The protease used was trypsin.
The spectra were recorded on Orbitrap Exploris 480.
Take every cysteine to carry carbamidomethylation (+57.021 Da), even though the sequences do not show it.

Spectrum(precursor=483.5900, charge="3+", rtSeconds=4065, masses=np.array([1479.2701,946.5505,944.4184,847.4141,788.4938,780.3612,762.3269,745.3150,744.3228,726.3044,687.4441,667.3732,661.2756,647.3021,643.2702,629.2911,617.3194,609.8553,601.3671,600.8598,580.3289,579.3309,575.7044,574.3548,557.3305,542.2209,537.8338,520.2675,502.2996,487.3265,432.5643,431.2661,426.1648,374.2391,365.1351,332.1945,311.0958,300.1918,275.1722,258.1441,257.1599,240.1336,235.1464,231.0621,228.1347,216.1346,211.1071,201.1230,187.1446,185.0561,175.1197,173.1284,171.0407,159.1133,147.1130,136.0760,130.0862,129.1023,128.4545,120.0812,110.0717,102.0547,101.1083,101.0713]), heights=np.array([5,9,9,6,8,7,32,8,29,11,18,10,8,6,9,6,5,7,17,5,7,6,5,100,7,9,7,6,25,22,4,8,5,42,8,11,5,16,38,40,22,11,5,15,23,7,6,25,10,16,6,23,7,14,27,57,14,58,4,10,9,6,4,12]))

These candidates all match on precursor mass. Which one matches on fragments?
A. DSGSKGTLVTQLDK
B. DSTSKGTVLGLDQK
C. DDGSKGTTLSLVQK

Option C, DDGSKGTTLSLVQK. Matched b and y ions by option: 2 for A, 3 for B and 14 for C.

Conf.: very high
Peak annotations: 574.3548 y5, 129.1023 y1-H2O, 374.2391 y3, 258.1441 y2-NH3, 275.1722 y2, 762.3269 b8, 744.3228 b8-H2O, 147.1130 y1, 201.1230 LS internal, 228.1347 VQ internal, 173.1284 LS-CO internal, 257.1599 y2-H2O, 487.3265 y4, 687.4441 y6, 300.1918 SLV internal, 231.0621 b2, 130.0862 y1-NH3, 101.0713 imm(Q), 667.3732 y13²⁺, 542.2209 b6-H2O, 946.5505 y9, 944.4184 b10-H2O, 643.2702 b7-H2O, 661.2756 b7, 788.4938 y7, 557.3305 y5-NH3, 216.1346 SK internal, 609.8553 y12²⁺, 537.8338 y10²⁺, 600.8598 y12-H2O²⁺, 101.1083 imm(K)